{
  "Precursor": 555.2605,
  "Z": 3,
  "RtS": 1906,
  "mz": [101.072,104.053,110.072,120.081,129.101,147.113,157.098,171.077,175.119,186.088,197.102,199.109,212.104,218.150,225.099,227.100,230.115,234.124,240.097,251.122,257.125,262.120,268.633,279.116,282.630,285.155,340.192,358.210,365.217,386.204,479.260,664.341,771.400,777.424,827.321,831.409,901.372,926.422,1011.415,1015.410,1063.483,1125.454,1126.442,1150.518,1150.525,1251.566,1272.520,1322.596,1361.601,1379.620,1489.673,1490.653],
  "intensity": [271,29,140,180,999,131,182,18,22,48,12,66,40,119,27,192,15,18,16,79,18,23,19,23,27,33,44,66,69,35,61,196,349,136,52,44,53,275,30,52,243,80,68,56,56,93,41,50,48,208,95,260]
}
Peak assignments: 147.113 -> y1, 218.150 -> y2, 365.217 -> y3, 479.260 -> y4, 664.341 -> y6, 777.424 -> y7, 926.422 -> y8, 1063.483 -> y9, 1150.518 -> y10, 1251.566 -> y11, 1322.596 -> y12, 1379.620 -> y13, 157.098 -> b2, 285.155 -> b3, 1361.601 -> y13-H2O, 1489.673 -> y14-H2O, 1490.653 -> y14-NH3, 129.101 -> a2, 186.088 -> QG internal, 197.102 -> SH-CO internal, 212.104 -> GAT-H2O internal, 225.099 -> SH internal, 230.115 -> GAT internal, 234.124 -> NF-CO internal, 257.125 -> QGA internal, 262.120 -> NF internal, 101.072 -> imm Q, 110.072 -> imm H, 120.081 -> imm F
Proposed peptides:
- GVQGATSHC[+45.9877]LGQNFAK, probability 99%
Mods: methylthio (MMTS) blocking on C9
Calculated monoisotopic mass: 1662.7606 Da
Intensity explained: 73%
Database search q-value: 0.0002
Residues whose order the peaks leave open: G1-V2, G11-Q12

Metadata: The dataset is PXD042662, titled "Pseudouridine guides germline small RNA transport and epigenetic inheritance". The sample was sourced from Arabidopsis thaliana. Digest: trypsin. The data come from Orbitrap Exploris 480.